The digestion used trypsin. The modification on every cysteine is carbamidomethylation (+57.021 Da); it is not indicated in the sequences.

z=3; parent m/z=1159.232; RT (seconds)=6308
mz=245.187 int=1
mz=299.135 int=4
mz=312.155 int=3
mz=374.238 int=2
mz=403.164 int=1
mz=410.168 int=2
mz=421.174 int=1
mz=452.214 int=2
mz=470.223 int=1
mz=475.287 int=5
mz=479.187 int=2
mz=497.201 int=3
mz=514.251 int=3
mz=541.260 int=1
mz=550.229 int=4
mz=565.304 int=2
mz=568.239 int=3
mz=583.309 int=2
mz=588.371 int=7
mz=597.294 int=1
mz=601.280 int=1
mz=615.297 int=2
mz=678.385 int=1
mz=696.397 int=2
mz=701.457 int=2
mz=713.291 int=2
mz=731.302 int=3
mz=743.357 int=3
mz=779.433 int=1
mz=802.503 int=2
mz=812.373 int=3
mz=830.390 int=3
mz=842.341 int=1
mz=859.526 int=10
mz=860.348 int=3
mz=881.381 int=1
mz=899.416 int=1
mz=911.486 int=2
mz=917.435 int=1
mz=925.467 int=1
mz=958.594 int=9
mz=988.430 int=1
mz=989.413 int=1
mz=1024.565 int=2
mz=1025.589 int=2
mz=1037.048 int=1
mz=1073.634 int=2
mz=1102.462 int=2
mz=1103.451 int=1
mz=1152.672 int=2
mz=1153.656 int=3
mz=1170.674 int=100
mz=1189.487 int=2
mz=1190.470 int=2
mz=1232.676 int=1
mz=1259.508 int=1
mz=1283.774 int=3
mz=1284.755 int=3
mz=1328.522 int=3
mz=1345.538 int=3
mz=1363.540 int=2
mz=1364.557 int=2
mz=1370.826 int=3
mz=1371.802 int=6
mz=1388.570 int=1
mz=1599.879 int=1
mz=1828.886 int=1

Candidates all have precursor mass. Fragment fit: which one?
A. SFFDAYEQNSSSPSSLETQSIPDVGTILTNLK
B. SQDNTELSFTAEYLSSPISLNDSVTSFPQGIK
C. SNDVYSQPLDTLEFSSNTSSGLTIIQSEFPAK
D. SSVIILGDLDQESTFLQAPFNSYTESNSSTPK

The answer is A. Matches among the b and y ions: 18 for A, 0 for B, 0 for C and 0 for D.

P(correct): 99%
Interpreted peaks: 312.155 -> int PDV, 374.238 -> y3, 403.164 -> int YEQ-H2O, 410.168 -> int FFD, 421.174 -> int YEQ, 470.223 -> int PDVGT, 475.287 -> y4, 479.187 -> b4-H2O, 497.201 -> b4, 514.251 -> int PSSLE, 550.229 -> b5-H2O, 568.239 -> b5, 583.309 -> int PDVGTI, 588.371 -> y5, 615.297 -> int PSSLET, 701.457 -> y6, 713.291 -> b6-H2O, 731.302 -> b6, 802.503 -> y7, 842.341 -> b7-H2O, 859.526 -> y8, 860.348 -> b7, 958.594 -> y9, 1073.634 -> y10, 1102.462 -> b9, 1152.672 -> y11-H2O, 1153.656 -> y11-NH3, 1170.674 -> y11, 1189.487 -> b10, 1283.774 -> y12, 1345.538 -> b12-H2O, 1363.540 -> b12, 1599.879 -> y15